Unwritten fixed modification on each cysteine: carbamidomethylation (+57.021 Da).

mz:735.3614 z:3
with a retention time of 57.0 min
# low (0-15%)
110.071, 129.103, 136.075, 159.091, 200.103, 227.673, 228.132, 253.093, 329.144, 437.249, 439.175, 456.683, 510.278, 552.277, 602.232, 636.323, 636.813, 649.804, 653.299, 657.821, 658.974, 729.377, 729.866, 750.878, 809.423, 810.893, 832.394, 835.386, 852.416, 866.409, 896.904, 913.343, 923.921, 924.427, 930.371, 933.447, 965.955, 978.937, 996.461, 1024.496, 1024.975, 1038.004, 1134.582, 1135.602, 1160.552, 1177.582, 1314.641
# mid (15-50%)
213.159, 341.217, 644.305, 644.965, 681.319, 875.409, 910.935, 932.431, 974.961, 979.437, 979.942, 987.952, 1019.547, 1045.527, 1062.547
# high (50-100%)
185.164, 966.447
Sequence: LVQAEYWHDPIK[Carbamyl]EDVYR
Certainty: fairly confident, 85%
Modified residues: carbamylation on K12 | Molecular formula: C101H146N26O30 | Monoisotopic mass: 2203.0698 Da | Error: -3.4 ppm | Backbone bonds with an ion: 11 of 16 | From protein: Palmitoyl-protein thioesterase 1 (PPT1, P50897) | Organism: Homo sapiens | Measured neutral mass: 2203.062 Da
Fragment matches: 185.164 a2; 213.159 b2; 987.952 y15-17^2; 681.319 y5; 1062.547 y8; 932.431 y14^2; 341.217 b3; 875.409 b14-18^2; 1045.527 y8-17; 924.427 y14-17^2 13C; 996.461 y15^2; 657.821 y10^2; 437.249 y3; 228.132 internal-VQ; 923.921 y14-17^2; 552.277 y4; 329.144 internal-QAE; 159.091 imm(W); 1177.582 y9; 896.904 y13^2; 136.075 imm(Y); 852.416 y6; 253.093 internal-HD; 110.071 imm(H); 200.103 internal-QA; 832.394 y12^2; 602.232 internal-YWHD; 1160.552 y9-17; 1314.641 y10; 835.386 y6-17

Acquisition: Sample source (organism): Homo sapiens. Protease used: trypsin. Setup: Orbitrap Exploris 480, HCD.